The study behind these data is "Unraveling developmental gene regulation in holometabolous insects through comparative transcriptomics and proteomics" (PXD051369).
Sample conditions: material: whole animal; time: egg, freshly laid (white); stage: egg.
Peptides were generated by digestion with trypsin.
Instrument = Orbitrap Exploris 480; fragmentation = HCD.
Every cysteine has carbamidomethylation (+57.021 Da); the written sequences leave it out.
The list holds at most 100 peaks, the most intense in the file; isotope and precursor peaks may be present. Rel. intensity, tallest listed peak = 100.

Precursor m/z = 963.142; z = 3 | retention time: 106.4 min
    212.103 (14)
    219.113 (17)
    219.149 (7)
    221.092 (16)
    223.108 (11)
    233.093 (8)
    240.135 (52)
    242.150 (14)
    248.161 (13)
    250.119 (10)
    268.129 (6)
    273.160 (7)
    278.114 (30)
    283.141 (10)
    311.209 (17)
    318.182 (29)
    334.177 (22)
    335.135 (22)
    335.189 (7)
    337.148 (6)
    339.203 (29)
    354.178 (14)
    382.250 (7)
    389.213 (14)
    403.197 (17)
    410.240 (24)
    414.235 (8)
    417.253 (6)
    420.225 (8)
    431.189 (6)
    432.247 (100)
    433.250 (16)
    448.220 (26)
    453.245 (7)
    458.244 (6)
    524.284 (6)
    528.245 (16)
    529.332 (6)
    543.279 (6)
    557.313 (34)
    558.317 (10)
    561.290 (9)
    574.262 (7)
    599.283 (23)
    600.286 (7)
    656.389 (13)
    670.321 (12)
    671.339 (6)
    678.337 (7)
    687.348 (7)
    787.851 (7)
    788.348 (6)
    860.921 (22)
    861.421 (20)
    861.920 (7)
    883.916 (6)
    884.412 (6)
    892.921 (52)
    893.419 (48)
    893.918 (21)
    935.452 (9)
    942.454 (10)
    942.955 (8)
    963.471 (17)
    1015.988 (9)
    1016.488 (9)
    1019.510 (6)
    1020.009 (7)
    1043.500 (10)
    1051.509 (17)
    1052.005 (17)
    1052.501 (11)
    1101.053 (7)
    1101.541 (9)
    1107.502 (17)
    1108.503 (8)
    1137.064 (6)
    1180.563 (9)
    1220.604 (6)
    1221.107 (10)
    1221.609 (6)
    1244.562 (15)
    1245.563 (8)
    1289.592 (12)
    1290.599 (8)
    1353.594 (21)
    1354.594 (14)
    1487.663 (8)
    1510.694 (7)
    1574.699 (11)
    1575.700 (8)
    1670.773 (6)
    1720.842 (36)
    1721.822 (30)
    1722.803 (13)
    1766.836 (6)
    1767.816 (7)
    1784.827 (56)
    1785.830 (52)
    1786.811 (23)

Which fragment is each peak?
212.103: int(NP), 219.113: int(AF), 221.092: int(GY), 240.135: int(PAA), 242.150: int(AAV), 248.161: y2, 250.119: int(YN-CO), 278.114: int(YN), 283.141: int(NPA), 318.182: int(VAF), 334.177: b3, 335.135: int(GYN), 339.203: int(PAAV), 354.178: int(NPAA), 410.240: int(PAAVA), 414.235: y4-H2O, 417.253: int(VAFV), 420.225: a4, 431.189: b4-NH3, 432.247: y4, 433.250: y4 isotope, 448.220: b4, 528.245: b5-NH3, 543.279: y5-H2O, 557.313: int(PAAVAF), 558.317: int(PAAVAF) isotope, 561.290: y5, 599.283: b6-NH3, 600.286: b6-NH3 isotope, 670.321: b7-NH3, 678.337: int(PISGWH), 687.348: b7, 787.851: y14++, 788.348: y14++ isotope, 860.921: y16-CH4SO++, 861.421: y16-CH4SO++ isotope, 861.920: y16-CH4SO++ 2nd isotope, 883.916: y16-H2O++, 884.412: y16-H2O++ isotope, 892.921: y16++, 893.419: y16++ isotope, 893.918: y16++ 2nd isotope, 935.452: y8, 942.454: y17++, 942.955: y17++ isotope, 1015.988: y18++, 1016.488: y18++ isotope, 1019.510: y19-CH4SO++, 1020.009: y19-CH4SO++ isotope, 1043.500: y10-CH4SO, 1051.509: y19++, 1052.005: y19++ isotope, 1052.501: y19++ 2nd isotope, 1107.502: y10, 1108.503: y10 isotope, 1180.563: y11-CH4SO, 1220.604: y23++, 1221.107: y23++ isotope, 1221.609: y23++ 2nd isotope, 1244.562: y11, 1245.563: y11 isotope, 1487.663: y13, 1510.694: y14-CH4SO, 1574.699: y14, 1575.700: y14 isotope, 1720.842: y16-CH4SO, 1766.836: y16-H2O, 1767.816: y16-NH3, 1784.827: y16, 1785.830: y16 isotope

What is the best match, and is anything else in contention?
1) IGYNPAAVAFVPISGWHGDNM(ox)LEPSTK (prob. 99%)

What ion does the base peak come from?
The peak at m/z 432.247 is the ion y4, which here means the last 4 residues (PSTK), charge 1+.